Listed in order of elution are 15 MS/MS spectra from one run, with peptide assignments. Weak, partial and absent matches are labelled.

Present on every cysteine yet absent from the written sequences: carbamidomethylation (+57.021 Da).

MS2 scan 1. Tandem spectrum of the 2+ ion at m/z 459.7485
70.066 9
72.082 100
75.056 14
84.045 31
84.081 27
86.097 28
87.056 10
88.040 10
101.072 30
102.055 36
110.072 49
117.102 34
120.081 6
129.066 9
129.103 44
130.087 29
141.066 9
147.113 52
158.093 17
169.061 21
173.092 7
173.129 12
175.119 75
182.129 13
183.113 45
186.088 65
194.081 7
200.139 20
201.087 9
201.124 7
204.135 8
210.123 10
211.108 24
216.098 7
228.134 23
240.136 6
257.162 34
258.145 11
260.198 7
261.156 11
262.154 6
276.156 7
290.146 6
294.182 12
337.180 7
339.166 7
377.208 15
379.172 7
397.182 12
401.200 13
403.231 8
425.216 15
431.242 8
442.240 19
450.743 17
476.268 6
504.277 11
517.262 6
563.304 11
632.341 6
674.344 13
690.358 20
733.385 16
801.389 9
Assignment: QVQSVTEK (confidence 0.99)
Modified residues: none; Backbone bonds with an ion: 6 of 7; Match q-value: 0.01; Taxon: Caenorhabditis elegans; Measured neutral mass: 917.482 Da
Ion assignments: 72.082 V immonium, 84.045 E-H2O immonium, 84.081 K-NH3 immonium, 101.072 a1, 102.055 E immonium, 129.103 y1-H2O, 130.087 y1-NH3, 147.113 y1, 200.139 a2, 210.123 b2-H2O, 211.108 b2-NH3, 228.134 b2, 258.145 y2-H2O, 276.156 y2, 337.180 y6-H2O 2+, 339.166 b3-NH3, 377.208 y3, 425.216 b4-H2O, 450.743 parent-H2O 2+, 476.268 y4, 563.304 y5, 674.344 y6-NH3

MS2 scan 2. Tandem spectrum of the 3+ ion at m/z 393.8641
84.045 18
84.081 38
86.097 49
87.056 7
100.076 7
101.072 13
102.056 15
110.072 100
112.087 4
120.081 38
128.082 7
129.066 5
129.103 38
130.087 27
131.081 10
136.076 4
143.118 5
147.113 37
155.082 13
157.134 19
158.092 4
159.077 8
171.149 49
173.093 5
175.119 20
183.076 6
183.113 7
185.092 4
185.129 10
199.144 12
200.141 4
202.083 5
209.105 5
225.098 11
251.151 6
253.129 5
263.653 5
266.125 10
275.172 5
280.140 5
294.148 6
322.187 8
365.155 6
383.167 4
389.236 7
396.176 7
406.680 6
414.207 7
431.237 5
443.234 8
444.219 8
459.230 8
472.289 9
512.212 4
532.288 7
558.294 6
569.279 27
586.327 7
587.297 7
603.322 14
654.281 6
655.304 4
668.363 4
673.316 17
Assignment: HSASEAAHLEK (confidence 0.99)
Modified residues: none; Backbone bonds with an ion: 6 of 10; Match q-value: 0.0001; Taxon: Caenorhabditis elegans; Measured neutral mass: 1178.570 Da
Ion assignments: 84.045 E-H2O immonium, 84.081 K-NH3 immonium, 86.097 L/I immonium, 102.056 E immonium, 110.072 H immonium, 129.103 y1-H2O, 130.087 y1-NH3, 147.113 y1, 225.098 b2, 263.653 y4 2+, 280.140 int. AAH, 322.187 int. AHL, 365.155 b4-H2O, 383.167 b4, 389.236 y3, 396.176 b8 2+, 512.212 b5, 654.281 b7

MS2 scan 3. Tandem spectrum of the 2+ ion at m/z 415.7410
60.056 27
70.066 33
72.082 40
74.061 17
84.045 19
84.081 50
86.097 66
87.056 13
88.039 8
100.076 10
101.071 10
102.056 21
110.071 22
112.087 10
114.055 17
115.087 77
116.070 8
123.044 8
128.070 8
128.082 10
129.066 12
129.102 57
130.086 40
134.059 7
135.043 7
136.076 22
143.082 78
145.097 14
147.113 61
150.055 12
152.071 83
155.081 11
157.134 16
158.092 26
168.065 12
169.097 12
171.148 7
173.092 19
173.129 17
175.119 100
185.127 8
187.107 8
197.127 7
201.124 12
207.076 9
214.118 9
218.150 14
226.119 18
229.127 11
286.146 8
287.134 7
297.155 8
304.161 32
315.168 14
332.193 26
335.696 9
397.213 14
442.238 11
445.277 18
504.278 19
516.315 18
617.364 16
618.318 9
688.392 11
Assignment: KEGIAQGK (confidence 0.40); else TGAGGVAVAK (confidence 0.10)
Measured neutral mass: 829.467 Da
Ion assignments, assuming the first: 84.045 E-H2O immonium, 84.081 K-NH3 immonium, 86.097 L/I immonium, 101.071 Q immonium, 102.056 E immonium, 129.102 y1-H2O, 130.086 y1-NH3, 147.113 y1, 187.107 y2-NH3, 297.155 b3-H2O, 315.168 b3, 332.193 y3, 516.315 y5

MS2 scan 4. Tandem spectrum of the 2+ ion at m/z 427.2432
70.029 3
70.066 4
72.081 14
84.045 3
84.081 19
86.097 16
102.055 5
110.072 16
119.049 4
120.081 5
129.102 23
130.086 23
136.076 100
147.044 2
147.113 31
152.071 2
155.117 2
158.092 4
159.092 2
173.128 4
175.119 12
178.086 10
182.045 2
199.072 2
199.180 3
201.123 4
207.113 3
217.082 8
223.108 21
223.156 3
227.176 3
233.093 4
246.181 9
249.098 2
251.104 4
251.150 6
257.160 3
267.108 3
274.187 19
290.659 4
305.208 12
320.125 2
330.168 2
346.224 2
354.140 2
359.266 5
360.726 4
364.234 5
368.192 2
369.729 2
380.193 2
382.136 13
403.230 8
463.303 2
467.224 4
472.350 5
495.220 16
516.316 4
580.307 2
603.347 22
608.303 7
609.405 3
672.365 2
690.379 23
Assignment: ELDHLVK (confidence 0.70)
Measured neutral mass: 852.472 Da
Ion assignments: 72.081 V immonium, 84.045 E-H2O immonium, 84.081 K-NH3 immonium, 86.097 L/I immonium, 102.055 a1, 110.072 H immonium, 129.102 y1-H2O, 130.086 y1-NH3, 147.113 y1, 246.181 y2, 330.168 a3, 359.266 y3, 467.224 a4, 495.220 b4, 580.307 a5, 608.303 b5

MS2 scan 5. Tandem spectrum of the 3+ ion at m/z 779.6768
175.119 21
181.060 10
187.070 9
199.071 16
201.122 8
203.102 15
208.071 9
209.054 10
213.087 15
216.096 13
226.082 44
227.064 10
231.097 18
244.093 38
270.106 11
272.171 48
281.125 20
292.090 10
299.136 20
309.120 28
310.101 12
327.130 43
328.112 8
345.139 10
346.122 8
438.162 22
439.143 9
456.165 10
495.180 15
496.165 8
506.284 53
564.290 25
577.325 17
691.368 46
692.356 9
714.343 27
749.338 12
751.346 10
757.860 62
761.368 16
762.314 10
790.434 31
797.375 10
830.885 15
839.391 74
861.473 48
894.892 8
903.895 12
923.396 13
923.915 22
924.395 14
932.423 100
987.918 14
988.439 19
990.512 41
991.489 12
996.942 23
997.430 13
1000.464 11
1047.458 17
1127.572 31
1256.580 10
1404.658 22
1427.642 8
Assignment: ENTEGEYSGNEHEAVNAPHPR (confidence 0.99)
Modified residues: none; Backbone bonds with an ion: 15 of 20; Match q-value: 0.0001; Taxon: Caenorhabditis elegans; Measured neutral mass: 2336.009 Da
Ion assignments: 175.119 y1, 187.070 int. EG, 203.102 int. TE-CO, 213.087 int. TE-H2O, 216.096 a2, 226.082 b2-H2O, 227.064 b2-NH3, 231.097 int. TE, 244.093 b2, 272.171 y2, 327.130 b3-H2O, 328.112 b3-NH3, 345.139 b3, 506.284 y4, 564.290 y10 2+, 577.325 y5, 691.368 y6, 714.343 y13 2+, 749.338 y14-NH3 2+, 757.860 y14 2+, 790.434 y7, 830.885 y15-NH3 2+, 839.391 y15 2+, 861.473 y8, 923.915 y17-NH3 2+, 932.423 y17 2+, 988.439 y18-NH3 2+, 990.512 y9, 996.942 y18 2+, 1047.458 y19 2+, 1127.572 y10

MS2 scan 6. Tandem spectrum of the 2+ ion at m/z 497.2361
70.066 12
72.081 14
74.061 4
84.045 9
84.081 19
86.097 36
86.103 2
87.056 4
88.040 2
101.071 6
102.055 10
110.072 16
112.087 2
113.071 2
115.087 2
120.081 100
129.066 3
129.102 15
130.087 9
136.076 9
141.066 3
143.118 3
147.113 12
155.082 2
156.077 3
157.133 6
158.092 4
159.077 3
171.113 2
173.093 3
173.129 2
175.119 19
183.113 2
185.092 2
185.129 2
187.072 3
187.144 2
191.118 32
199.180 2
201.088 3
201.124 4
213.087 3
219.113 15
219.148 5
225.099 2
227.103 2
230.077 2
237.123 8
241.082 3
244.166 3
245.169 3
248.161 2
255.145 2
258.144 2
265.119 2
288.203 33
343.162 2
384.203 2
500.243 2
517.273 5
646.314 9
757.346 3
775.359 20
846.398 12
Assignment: FAEENDLR (confidence 0.99)
Modified residues: none; Backbone bonds with an ion: 6 of 7; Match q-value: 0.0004; Taxon: Caenorhabditis elegans; Measured neutral mass: 992.458 Da
Ion assignments: 84.045 E-H2O immonium, 86.097 L/I immonium, 87.056 N immonium, 88.040 D immonium, 102.055 E immonium, 112.087 R-NH3 immonium, 120.081 F immonium, 158.092 y1-NH3, 173.093 int. AE-CO, 175.119 y1, 191.118 a2, 201.088 int. AE, 219.113 b2, 230.077 int. ND, 288.203 y2, 343.162 int. NDL, 500.243 y4-NH3, 517.273 y4, 646.314 y5, 757.346 y6-H2O, 775.359 y6, 846.398 y7

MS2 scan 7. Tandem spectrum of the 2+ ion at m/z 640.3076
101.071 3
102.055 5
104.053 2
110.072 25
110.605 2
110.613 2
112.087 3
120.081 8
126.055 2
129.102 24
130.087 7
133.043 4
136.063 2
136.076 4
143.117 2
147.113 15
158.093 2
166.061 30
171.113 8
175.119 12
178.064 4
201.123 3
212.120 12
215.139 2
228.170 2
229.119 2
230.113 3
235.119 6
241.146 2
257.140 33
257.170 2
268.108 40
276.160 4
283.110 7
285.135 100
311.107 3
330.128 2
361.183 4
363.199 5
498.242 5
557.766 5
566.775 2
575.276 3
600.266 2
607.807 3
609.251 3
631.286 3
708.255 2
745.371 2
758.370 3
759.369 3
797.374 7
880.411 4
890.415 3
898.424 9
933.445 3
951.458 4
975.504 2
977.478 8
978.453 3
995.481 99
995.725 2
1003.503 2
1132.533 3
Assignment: FHPTGTFESTR (confidence 0.99)
Modified residues: none; Backbone bonds with an ion: 6 of 10; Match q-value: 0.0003; Taxon: Caenorhabditis elegans; Measured neutral mass: 1278.601 Da
Ion assignments: 102.055 E immonium, 110.072 H immonium, 112.087 R-NH3 immonium, 120.081 F immonium, 158.093 y1-NH3, 175.119 y1, 235.119 int. HP, 257.140 a2, 285.135 b2, 363.199 y3, 498.242 y9 2+, 557.766 y10-H2O 2+, 566.775 y10 2+, 797.374 y7, 880.411 y8-H2O, 898.424 y8, 977.478 y9-H2O, 978.453 y9-NH3, 995.481 y9, 1132.533 y10

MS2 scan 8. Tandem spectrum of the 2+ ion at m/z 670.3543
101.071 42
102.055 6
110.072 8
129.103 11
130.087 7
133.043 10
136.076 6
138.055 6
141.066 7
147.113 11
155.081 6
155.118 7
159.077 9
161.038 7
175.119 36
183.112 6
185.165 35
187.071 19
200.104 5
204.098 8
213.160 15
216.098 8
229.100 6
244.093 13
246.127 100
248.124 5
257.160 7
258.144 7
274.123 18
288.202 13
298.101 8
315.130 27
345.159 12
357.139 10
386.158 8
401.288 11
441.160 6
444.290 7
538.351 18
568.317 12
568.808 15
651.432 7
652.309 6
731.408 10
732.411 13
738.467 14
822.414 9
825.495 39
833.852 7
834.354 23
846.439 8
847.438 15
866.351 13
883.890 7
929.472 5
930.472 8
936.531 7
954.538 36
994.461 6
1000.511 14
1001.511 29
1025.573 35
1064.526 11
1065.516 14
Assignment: ADQAESSLHLIR (confidence 0.99)
Modified residues: none; Backbone bonds with an ion: 10 of 11; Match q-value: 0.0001; Taxon: Caenorhabditis elegans; Measured neutral mass: 1338.694 Da
Ion assignments: 101.071 Q immonium, 102.055 E immonium, 110.072 H immonium, 159.077 a2, 175.119 y1, 187.071 b2, 288.202 y2, 298.101 b3-NH3, 315.130 b3, 401.288 y3, 538.351 y4, 568.317 y10-H2O 2+, 568.808 y10-NH3 2+, 651.432 y5, 738.467 y6, 825.495 y7, 936.531 y8-H2O, 954.538 y8, 1025.573 y9

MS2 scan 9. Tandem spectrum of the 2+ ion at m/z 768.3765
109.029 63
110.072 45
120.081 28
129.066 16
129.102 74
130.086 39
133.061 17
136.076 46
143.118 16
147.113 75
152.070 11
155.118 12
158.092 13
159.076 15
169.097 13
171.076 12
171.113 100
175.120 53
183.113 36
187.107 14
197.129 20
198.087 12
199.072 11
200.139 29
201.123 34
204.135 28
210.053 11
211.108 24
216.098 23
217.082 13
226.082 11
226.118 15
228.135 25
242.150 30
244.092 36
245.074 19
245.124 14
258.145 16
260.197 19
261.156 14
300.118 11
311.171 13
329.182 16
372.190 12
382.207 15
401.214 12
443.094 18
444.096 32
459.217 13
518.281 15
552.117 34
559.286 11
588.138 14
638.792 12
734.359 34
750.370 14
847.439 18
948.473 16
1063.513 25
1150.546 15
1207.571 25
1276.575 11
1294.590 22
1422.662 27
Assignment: IGASGSDTLSEEEIK (confidence 0.99)
Modified residues: none; Backbone bonds with an ion: 11 of 14; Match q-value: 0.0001; Taxon: Caenorhabditis elegans; Measured neutral mass: 1534.738 Da
Ion assignments: 129.102 y1-H2O, 130.086 y1-NH3, 143.118 a2, 147.113 y1, 171.113 b2, 198.087 int. GAS-H2O, 216.098 int. GAS, 242.150 b3, 260.197 y2, 311.171 b4-H2O, 329.182 b4, 518.281 y4, 638.792 y12-H2O 2+, 734.359 y6, 847.439 y7, 1063.513 y9, 1150.546 y10, 1207.571 y11, 1294.590 y12, 1422.662 y14

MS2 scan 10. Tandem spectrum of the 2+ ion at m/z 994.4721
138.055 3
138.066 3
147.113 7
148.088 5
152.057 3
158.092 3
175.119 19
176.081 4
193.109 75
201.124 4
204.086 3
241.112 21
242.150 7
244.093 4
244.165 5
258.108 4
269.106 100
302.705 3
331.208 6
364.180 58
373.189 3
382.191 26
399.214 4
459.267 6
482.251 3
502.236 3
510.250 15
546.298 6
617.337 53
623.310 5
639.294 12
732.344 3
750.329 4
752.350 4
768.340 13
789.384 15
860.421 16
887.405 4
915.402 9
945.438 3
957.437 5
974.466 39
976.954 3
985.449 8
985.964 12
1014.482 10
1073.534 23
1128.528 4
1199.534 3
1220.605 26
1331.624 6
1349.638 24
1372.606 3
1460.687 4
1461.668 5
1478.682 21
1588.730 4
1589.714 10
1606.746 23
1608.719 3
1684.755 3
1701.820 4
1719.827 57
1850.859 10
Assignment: HMLQEEFVNAGDASGAGVR (confidence 0.99)
Modified residues: none; Backbone bonds with an ion: 15 of 18; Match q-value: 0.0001; Taxon: Caenorhabditis elegans; Measured neutral mass: 1986.930 Da
Ion assignments: 158.092 y1-NH3, 175.119 y1, 241.112 a2, 242.150 int. LQ, 244.093 int. AGD, 258.108 int. QE, 269.106 b2, 331.208 y3, 364.180 b3-H2O, 373.189 int. MLQ, 382.191 b3, 459.267 y5, 482.251 a4, 502.236 int. MLQE, 510.250 b4, 546.298 y6, 617.337 y7, 639.294 b5, 750.329 b6-H2O, 768.340 b6, 789.384 y9, 860.421 y10, 887.405 a7, 915.402 b7, 957.437 y11-NH3, 974.466 y11, 985.964 parent-NH3 2+, 1014.482 b8, 1073.534 y12, 1220.605 y13, 1331.624 y14-H2O, 1349.638 y14, 1460.687 y15-H2O, 1461.668 y15-NH3, 1478.682 y15, 1588.730 y16-H2O, 1589.714 y16-NH3, 1606.746 y16, 1701.820 y17-H2O, 1719.827 y17, 1850.859 y18

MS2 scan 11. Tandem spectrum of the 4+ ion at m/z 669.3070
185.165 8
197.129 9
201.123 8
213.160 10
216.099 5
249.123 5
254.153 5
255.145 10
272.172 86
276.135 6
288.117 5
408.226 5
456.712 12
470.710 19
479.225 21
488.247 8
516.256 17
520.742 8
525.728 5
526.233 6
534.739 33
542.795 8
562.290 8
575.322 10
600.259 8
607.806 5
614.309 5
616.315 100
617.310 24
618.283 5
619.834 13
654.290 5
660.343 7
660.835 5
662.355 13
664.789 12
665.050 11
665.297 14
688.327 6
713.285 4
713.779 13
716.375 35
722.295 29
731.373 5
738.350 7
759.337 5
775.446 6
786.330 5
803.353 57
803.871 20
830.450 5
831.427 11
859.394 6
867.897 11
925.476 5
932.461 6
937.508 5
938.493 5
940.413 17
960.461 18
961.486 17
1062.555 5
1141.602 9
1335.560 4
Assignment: RTTEEADHQMEDPFRDPFAEPR (confidence 0.90)
Modified residues: none; Backbone bonds with an ion: 9 of 21; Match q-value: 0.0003; Taxon: Caenorhabditis elegans; Measured neutral mass: 2673.199 Da
Ion assignments: 255.145 y2-NH3, 272.172 y2, 470.710 b8 2+, 488.247 b4, 516.256 int. DPFR, 534.739 b9 2+, 600.259 b10 2+, 607.806 y10-NH3 2+, 616.315 y10 2+, 665.050 parent-NH3 4+, 665.297 parent-NH3 4+ 13C, 688.327 b6, 713.285 b12-H2O 2+, 713.779 b12-NH3 2+, 716.375 y6, 722.295 b12 2+, 738.350 y12 2+, 786.330 b7-NH3, 803.353 b7, 803.871 y13 2+, 859.394 y14-NH3 2+, 867.897 y14 2+, 940.413 b8
Another precursor seems to contribute: GAFTGEISPAM[Oxidation]IK, 2+, precursor 669.35. Ions: 276.135 b3, 575.322 y5, 662.355 y6, 1062.555 y10

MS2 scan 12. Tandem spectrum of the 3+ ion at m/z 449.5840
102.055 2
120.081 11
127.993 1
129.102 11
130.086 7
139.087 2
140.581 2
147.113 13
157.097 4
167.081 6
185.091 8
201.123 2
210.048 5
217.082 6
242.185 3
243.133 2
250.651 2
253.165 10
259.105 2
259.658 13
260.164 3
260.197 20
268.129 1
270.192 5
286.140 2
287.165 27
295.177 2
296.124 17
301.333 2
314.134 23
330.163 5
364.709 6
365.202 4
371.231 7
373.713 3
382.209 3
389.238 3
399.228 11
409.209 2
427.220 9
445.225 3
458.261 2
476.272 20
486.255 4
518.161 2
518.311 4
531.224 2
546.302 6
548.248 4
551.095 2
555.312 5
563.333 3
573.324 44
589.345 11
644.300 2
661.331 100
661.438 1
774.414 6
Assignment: LREFDLPSELK (confidence 0.99)
Modified residues: none; Backbone bonds with an ion: 8 of 10; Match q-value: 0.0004; Taxon: Caenorhabditis elegans; Measured neutral mass: 1345.730 Da
Ion assignments: 102.055 E immonium, 120.081 F immonium, 129.102 y1-H2O, 130.086 y1-NH3, 147.113 y1, 157.097 int. PS-CO, 167.081 int. PS-H2O, 185.091 int. PS, 217.082 int. SE, 242.185 y2-H2O, 243.133 int. EL, 253.165 b2-NH3, 260.197 y2, 270.192 b2, 287.165 y5 2+, 296.124 int. PSE-H2O, 314.134 int. PSE, 330.163 int. SEL, 371.231 y3-H2O, 382.209 b3-NH3, 389.238 y3, 427.220 int. LPSE, 458.261 y4-H2O, 476.272 y4, 518.311 a4, 546.302 b4, 548.248 int. REFD, 555.312 y5-H2O, 573.324 y5, 644.300 b5-NH3, 661.331 b5, 774.414 b6

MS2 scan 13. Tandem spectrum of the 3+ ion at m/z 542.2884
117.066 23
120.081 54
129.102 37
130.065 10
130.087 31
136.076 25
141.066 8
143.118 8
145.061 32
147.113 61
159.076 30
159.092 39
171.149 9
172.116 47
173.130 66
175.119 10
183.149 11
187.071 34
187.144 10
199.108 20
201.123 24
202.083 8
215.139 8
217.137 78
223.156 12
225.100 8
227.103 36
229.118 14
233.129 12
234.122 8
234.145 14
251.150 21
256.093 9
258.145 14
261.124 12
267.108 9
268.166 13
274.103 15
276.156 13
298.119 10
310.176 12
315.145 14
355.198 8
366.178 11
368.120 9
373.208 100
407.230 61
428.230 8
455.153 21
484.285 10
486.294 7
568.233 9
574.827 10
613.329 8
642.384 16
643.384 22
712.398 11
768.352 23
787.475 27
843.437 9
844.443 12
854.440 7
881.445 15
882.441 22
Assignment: SGEWQLHPGIIPYK (confidence 0.90)
Modified residues: none; Backbone bonds with an ion: 6 of 13; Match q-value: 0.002; Taxon: Caenorhabditis elegans; Measured neutral mass: 1623.843 Da
Ion assignments: 117.066 a2, 129.102 y1-H2O, 130.087 y1-NH3, 136.076 Y immonium, 145.061 b2, 147.113 y1, 159.092 W immonium, 256.093 b3-H2O, 268.166 int. PGI, 274.103 b3, 310.176 y2, 407.230 y3, 428.230 int. WQL, 574.827 y10-NH3 2+, 787.475 y7

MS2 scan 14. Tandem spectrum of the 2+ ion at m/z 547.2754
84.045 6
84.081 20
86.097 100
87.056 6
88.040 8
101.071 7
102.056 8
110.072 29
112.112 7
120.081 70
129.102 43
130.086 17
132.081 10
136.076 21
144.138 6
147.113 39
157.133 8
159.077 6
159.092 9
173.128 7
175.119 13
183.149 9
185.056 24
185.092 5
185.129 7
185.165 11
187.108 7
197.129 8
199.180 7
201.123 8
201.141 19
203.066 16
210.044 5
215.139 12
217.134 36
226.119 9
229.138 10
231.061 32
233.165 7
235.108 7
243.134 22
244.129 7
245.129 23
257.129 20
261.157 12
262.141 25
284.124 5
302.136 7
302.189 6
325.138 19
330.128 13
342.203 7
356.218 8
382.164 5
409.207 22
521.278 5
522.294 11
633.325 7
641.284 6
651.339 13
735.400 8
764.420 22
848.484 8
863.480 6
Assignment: DDVLELFDK (confidence 0.99)
Modified residues: none; Backbone bonds with an ion: 7 of 8; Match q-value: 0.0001; Taxon: Caenorhabditis elegans; Measured neutral mass: 1092.536 Da
Ion assignments: 84.045 E-H2O immonium, 84.081 K-NH3 immonium, 86.097 L/I immonium, 88.040 a1, 102.056 E immonium, 120.081 F immonium, 129.102 y1-H2O, 130.086 y1-NH3, 147.113 y1, 203.066 a2, 215.139 int. LE-CO, 231.061 b2, 243.134 int. LE, 244.129 y2-H2O, 262.141 y2, 302.136 a3, 330.128 b3, 342.203 int. VLE, 356.218 int. LEL, 409.207 y3, 522.294 y4, 633.325 y5-H2O, 651.339 y5, 764.420 y6, 863.480 y7

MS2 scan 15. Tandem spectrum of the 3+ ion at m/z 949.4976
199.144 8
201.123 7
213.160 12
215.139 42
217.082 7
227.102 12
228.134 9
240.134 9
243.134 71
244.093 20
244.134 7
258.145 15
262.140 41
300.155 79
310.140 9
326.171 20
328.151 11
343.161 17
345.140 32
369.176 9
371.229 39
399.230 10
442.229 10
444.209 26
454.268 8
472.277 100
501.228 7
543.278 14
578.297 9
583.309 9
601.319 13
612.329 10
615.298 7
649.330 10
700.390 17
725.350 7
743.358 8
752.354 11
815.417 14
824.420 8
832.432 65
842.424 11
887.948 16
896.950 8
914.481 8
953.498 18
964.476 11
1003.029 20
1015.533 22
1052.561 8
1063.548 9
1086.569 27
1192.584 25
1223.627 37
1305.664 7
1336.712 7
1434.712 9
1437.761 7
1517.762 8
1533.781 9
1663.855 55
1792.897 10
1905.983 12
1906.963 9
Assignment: LEGVTDQVVLEPETIHATVDVEPIDK (confidence 0.99)
Modified residues: none; Backbone bonds with an ion: 19 of 25; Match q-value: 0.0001; Taxon: Caenorhabditis elegans; Measured neutral mass: 2845.471 Da
Ion assignments: 199.144 int. VV, 201.123 int. VT, 213.160 int. VL, 215.139 a2, 217.082 int. TD, 227.102 int. EP, 228.134 int. QV, 240.134 int. GVT-H2O, 243.134 b2, 244.093 int. DQ, 258.145 int. GVT, 262.140 y2, 300.155 b3, 310.140 int. PET-H2O, 326.171 int. VEP, 328.151 int. PET, 343.161 int. DQV, 345.140 int. TDQ, 442.229 int. DQVV, 444.209 int. VTDQ, 454.268 y4-H2O, 472.277 y4, 578.297 int. PETIH, 583.309 y5-H2O, 601.319 y5, 615.298 b6, 649.330 int. PETIHA, 700.390 y6, 725.350 b7-H2O, 743.358 b7, 815.417 y7, 824.420 b8-H2O, 832.432 y15 2+, 842.424 b8, 887.948 y16-H2O 2+, 896.950 y16 2+, 914.481 y8, 953.498 y17 2+, 1003.029 y18 2+, 1015.533 y9, 1052.561 y19 2+, 1086.569 y10, 1223.627 y11, 1336.712 y12, 1437.761 y13, 1663.855 y15, 1792.897 y16, 1905.983 y17

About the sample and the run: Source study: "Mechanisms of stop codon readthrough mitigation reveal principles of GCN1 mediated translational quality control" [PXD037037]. The study covers Caenorhabditis elegans and Homo sapiens. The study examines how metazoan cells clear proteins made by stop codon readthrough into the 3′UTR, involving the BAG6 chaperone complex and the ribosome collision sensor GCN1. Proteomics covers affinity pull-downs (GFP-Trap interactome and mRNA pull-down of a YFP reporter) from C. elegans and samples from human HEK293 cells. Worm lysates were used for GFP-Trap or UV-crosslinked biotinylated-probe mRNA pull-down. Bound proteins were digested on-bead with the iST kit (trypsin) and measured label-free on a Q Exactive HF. The proteins underwent trypsin digestion. For these measurements the instrument was Q Exactive HF and fragmentation was done by HCD.